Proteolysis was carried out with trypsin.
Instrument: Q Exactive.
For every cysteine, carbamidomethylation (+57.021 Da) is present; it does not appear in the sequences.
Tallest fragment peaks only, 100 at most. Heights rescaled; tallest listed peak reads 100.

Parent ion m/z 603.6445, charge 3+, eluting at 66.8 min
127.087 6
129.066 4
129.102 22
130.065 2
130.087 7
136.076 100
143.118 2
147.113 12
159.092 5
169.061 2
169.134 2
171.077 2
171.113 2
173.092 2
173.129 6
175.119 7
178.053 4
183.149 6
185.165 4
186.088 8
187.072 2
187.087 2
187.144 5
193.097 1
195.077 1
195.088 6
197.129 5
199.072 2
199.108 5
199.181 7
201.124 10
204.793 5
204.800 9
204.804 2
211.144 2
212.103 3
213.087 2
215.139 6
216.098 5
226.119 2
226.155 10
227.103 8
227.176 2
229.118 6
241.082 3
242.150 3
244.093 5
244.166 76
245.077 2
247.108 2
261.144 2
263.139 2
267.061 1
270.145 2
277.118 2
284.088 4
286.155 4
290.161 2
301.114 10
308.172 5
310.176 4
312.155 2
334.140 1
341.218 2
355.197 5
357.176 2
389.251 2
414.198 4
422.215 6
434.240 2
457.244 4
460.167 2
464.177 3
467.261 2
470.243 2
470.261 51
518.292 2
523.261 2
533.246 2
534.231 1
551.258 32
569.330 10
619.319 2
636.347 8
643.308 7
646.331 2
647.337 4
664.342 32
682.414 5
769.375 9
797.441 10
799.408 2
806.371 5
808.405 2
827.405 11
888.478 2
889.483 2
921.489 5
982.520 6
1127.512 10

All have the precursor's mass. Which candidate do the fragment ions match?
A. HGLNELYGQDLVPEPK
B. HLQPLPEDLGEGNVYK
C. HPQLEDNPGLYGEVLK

It's A: HGLNELYGQDLVPEPK. Count of matched b and y ions: 14 for A, 2 for B and 1 for C.

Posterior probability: 99%
Fragment matches:
m/z 129.102: y1-H2O
m/z 130.087: y1-NH3
m/z 136.076: immonium Y
m/z 143.118: GL-CO internal
m/z 147.113: y1
m/z 169.134: VP-CO internal
m/z 171.113: GL internal
m/z 186.088: GQ internal
m/z 195.088: b2
m/z 197.129: VP internal
m/z 199.108: PE-CO internal
m/z 201.124: DL-CO internal
m/z 216.098: NE-CO internal
m/z 226.155: y2-H2O
m/z 227.103: PE internal
m/z 229.118: DL internal
m/z 244.093: NE internal
m/z 244.166: y2
m/z 290.161: b3-H2O
m/z 301.114: GQD internal
m/z 308.172: b3
m/z 355.197: y3-H2O
m/z 357.176: LNE internal
m/z 414.198: GLNE internal
m/z 422.215: b4
m/z 464.177: YGQD internal
m/z 470.261: y4
m/z 523.261: a5
m/z 533.246: b5-H2O
m/z 534.231: b5-NH3
m/z 551.258: b5
m/z 569.330: y5
m/z 636.347: a6
m/z 646.331: b6-H2O
m/z 664.342: b6
m/z 682.414: y6
m/z 797.441: y7
m/z 799.408: y14-NH3 2+
m/z 827.405: b7
m/z 982.520: y9
m/z 1127.512: b10